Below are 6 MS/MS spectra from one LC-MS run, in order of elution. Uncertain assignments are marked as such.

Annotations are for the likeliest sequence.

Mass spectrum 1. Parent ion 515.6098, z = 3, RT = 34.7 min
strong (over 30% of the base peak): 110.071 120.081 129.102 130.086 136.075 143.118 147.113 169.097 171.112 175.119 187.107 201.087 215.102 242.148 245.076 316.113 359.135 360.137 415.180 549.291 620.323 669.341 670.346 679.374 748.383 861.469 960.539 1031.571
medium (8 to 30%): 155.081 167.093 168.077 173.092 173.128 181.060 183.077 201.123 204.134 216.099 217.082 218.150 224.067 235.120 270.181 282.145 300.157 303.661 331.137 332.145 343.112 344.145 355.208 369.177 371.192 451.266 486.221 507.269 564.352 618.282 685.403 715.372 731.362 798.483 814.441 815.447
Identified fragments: 110.071 immonium H; 129.102 y1-H2O; 130.086 y1-NH3; 147.113 y1; 187.107 a2; 201.123 y2-NH3; 215.102 b2; 218.150 y2; 242.148 int. AVA; 270.181 int. VAV; 282.145 int. EAV-H2O; 300.157 int. EAV; 316.113 int. DEA; 344.145 b3; 355.208 y3; 371.192 int. EAVA; 415.180 b4; 507.269 int. LQAH[Carbamidomethyl]; 549.291 y4; 620.323 y5; 731.362 y6-NH3; 748.383 y6; 861.469 y7; 960.539 y8; 1031.571 y9
Best hit: VDEAVAVLQAH[Carbamidomethyl]HAK
Assignment confidence: moderate
Other contenders: none in contention

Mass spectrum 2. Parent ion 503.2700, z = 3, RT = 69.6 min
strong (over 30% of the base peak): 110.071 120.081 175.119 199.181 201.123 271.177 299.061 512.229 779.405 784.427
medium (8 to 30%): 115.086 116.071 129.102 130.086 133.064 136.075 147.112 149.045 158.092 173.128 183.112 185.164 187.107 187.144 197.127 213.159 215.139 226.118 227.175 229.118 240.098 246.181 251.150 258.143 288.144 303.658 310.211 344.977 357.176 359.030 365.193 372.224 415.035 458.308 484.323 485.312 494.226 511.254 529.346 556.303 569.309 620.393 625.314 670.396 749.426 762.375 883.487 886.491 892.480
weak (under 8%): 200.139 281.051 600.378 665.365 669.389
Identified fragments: 110.071 immonium H; 129.102 y1-H2O; 130.086 y1-NH3; 147.112 y1; 173.128 y3++; 246.181 y2; 251.150 b2; 365.193 b3; 494.226 b4-H2O; 512.229 b4; 556.303 y5; 625.314 b5; 669.389 y6; 784.427 y7; 883.487 y8
Best hit: LHNM[Oxidation]IVDLD[Dehydrated]NVVK
Assignment confidence: strong
Other contenders: none in contention
Molecular formula: C66H110N18O20S
Mass error: +1.1 ppm
Cleavages seen: 10 of 12

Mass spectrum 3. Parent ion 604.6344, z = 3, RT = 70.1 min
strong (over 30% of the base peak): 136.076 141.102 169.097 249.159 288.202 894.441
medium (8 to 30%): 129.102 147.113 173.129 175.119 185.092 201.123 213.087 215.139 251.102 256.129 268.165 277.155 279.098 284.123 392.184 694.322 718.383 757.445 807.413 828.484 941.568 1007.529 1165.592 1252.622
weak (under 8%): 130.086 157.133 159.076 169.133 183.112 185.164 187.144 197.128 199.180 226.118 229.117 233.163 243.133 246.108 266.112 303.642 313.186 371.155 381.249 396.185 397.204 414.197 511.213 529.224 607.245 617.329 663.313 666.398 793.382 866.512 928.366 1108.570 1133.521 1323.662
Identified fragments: 136.076 immonium Y; 141.102 int. PA-CO; 159.076 int. AS; 169.097 int. PA; 173.129 int. IS-CO; 175.119 y1; 183.112 int. IS-H2O; 185.092 int. DP-CO; 187.144 int. TI-CO; 197.128 int. TI-H2O; 201.123 int. IS; 213.087 int. DP; 215.139 int. TI; 229.117 int. DI; 246.108 int. SGT; 249.159 a2; 251.102 int. YD-CO; 256.129 int. PAS; 277.155 b2; 279.098 int. YD; 284.123 int. DPA; 288.202 y2; 371.155 int. DPAS; 392.184 b3; 414.197 int. PASGT; 694.322 y6; 807.413 y7; 894.441 y8; 1007.529 y9; 1108.570 y10; 1165.592 y11; 1252.622 y12; 1323.662 y13
Best hit: LYDPASGTISLD[Dehydrated]GHDIR
Assignment confidence: weak
Other contenders: LYDPASGTISLDGHD[Dehydrated]IR [weak]
The site of the modification is ambiguous.

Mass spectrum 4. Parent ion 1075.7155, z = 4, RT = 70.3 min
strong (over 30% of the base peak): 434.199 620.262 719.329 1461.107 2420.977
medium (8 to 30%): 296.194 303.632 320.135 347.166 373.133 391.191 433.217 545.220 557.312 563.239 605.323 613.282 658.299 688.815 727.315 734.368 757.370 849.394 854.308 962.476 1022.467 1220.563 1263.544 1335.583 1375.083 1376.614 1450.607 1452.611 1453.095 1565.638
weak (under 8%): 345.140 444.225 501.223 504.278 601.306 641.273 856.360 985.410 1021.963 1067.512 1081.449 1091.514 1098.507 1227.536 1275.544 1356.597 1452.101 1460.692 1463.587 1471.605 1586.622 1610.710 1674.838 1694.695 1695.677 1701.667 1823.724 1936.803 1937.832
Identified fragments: 345.140 a4; 373.133 b4; 501.223 b5; 727.315 b7; 856.360 b8; 985.410 b9; 1081.449 b10-NH3; 1098.507 b10; 1227.536 b11; 1356.597 b12; 1452.101 b25++; 1452.611 b25++ isotope; 1471.605 b13; 1586.622 b14; 1701.667 b15
Best hit: GDAEKPEEELEEDDDEELDETLSERLWGLTEM[Oxidation]FPER selected as M+3
Assignment confidence: moderate
Other contenders: none in contention

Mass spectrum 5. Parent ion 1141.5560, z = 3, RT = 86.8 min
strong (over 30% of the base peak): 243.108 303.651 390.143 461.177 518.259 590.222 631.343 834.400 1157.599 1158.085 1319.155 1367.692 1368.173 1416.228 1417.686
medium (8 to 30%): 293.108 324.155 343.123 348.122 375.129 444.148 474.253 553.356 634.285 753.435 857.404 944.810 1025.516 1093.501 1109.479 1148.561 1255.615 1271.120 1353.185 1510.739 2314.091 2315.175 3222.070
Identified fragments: 243.108 b2; 324.155 int. EPP; 348.122 int. M[Oxidation]AE; 390.143 b3; 444.148 b4-NH3; 461.177 b4; 518.259 int. PPPPE; 553.356 y4; 590.222 b5; 753.435 y6; 1157.599 y21++; 1319.155 y24++; 1367.692 y25++; 1416.228 y26++
Best hit: NQM[Oxidation]AEPPPPEPPAGPSEVEQQLQAEAEHLRK selected as M+2
Assignment confidence: strong
Other contenders: none in contention
Molecular formula: C146H230N42O51S
Cleavages seen: 9 of 30

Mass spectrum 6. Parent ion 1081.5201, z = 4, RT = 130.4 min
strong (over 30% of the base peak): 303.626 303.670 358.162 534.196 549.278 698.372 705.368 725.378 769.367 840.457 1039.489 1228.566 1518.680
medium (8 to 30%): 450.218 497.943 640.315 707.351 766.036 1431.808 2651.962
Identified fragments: 450.218 y3; 549.278 y4; 698.372 b6; 705.368 y6-CH4SO; 769.367 y6; 1039.489 y9
Best hit: IEIENVPC[Carbamidomethyl]EFVQNFDPHYPIILGGLGNSEGNVGYVQM[Oxidation]R selected as M+2
Assignment confidence: very weak
Other contenders: IEIENVPC[Carbamidomethyl]EFVQN[Deamidated]FDPHYPIILGGLGNSEGNVGYVQM[Oxidation]R selected as M+1 [very weak]; IEIENVPC[Carbamidomethyl]EFVQNFDPHYPIILGGLGN[Deamidated]SEGNVGYVQM[Oxidation]R selected as M+1 [very weak]
Deamidation and a 13C precursor both add about 1 Da.

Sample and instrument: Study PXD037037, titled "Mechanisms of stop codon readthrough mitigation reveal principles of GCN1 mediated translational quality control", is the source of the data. Organisms in this study: Caenorhabditis elegans and Homo sapiens. enzyme=trypsin. Instrument = Q Exactive HF; fragmentation = HCD.